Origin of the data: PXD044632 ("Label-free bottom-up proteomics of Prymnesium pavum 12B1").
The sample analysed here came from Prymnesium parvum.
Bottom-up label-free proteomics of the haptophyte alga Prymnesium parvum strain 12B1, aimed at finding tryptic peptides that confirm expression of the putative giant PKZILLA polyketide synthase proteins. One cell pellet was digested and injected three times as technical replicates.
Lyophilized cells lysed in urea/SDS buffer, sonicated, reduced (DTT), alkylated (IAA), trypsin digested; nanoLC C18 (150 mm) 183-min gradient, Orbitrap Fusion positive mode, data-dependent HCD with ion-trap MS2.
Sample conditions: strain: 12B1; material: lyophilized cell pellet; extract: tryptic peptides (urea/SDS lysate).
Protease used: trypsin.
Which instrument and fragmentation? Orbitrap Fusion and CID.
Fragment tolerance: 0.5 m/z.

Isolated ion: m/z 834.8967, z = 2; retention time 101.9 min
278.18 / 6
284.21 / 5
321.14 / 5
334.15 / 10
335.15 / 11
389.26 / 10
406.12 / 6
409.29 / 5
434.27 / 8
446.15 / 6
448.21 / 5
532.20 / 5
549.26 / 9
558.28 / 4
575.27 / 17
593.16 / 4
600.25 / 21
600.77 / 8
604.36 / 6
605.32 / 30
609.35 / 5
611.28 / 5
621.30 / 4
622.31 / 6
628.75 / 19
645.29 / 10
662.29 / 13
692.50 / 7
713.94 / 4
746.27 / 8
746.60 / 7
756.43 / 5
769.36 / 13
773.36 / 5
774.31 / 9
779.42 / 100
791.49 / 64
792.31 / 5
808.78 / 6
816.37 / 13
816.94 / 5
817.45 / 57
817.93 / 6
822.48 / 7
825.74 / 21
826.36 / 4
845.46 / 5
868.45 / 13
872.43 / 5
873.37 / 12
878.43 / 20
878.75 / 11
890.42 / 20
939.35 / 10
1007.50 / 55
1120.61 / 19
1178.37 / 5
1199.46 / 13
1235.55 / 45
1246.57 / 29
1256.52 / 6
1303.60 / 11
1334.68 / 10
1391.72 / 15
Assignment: YNGVDIEVPAFEMGK, almost certain, 99%
Modifications: none
Monoisotopic mass: 1667.7865 Da
Intensity explained: 54%
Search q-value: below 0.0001
Protein: Elongation factor 1-gamma (AB1Y20_011907, A0AB34IKR5)
Species: Prymnesium parvum
Observed mass: 1667.779 Da
Order taken from the database: Y1-N2, G3-V4, P9-A10, F11-K15
Labelled peaks: 278.18 b2 | 335.15 y3 or b3 | 434.27 b4 | 446.15 y4-H2O | 532.20 b5-NH3 | 549.26 b5 | 609.35 y11-H2O^2 | 611.28 y5 | 645.29 b6-NH3 | 662.29 b6 | 773.36 b7-H2O | 774.31 b7-NH3 | 779.42 y7 | 791.49 b7 | 792.31 b7 iso1 | 825.74 parent-H2O^2 | 872.43 b8-H2O | 873.37 b8-NH3 | 878.43 y8 | 890.42 b8 | 1007.50 y9 | 1120.61 y10 | 1235.55 y11 | 1334.68 y12 or b12 | 1391.72 y13